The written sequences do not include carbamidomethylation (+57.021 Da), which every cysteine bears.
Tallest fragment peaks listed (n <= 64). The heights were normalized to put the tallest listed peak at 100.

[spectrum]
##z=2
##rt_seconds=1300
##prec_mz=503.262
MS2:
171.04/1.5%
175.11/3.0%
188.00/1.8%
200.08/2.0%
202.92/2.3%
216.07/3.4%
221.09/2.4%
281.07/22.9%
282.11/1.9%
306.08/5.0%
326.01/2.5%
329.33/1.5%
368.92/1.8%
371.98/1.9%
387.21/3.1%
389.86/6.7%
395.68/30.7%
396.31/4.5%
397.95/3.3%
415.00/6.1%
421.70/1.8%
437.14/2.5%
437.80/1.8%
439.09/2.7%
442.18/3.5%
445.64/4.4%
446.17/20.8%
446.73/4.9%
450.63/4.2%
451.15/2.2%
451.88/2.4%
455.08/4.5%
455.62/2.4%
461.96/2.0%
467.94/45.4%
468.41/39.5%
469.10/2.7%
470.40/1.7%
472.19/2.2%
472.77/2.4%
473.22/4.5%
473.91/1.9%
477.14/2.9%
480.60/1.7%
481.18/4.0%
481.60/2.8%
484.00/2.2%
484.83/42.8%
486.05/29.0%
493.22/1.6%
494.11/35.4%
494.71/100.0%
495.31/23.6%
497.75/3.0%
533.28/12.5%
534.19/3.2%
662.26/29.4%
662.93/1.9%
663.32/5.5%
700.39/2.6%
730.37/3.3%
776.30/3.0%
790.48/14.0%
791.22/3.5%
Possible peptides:
1. NTKENIMR (prob. 0.99)
Modifications: none
Chemical formula: C40H72N14O14S
Calculated mass: 1004.5073 Da
Share of listed intensity explained: 38%
Bond coverage: 6 of 7
Observed mass: 1004.509 Da
Residues the ladder does not order: N5-I6
Peak labels:
ion	m/z
prec-H2O++	494.71
y6++	395.68
y5+	662.26
y7++	446.17
y6+	790.48
y4+	533.28
y2+	306.08
b4+	473.22
b2+	216.07
y4+ iso1	534.19
y1+	175.11
b6+	700.39

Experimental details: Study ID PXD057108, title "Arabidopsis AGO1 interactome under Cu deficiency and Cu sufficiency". The sample was sourced from Arabidopsis thaliana. Digested with trypsin. Note that the data were acquired on Orbitrap Fusion with CID fragmentation. The fragment scans are low resolution (about ±0.5 m/z).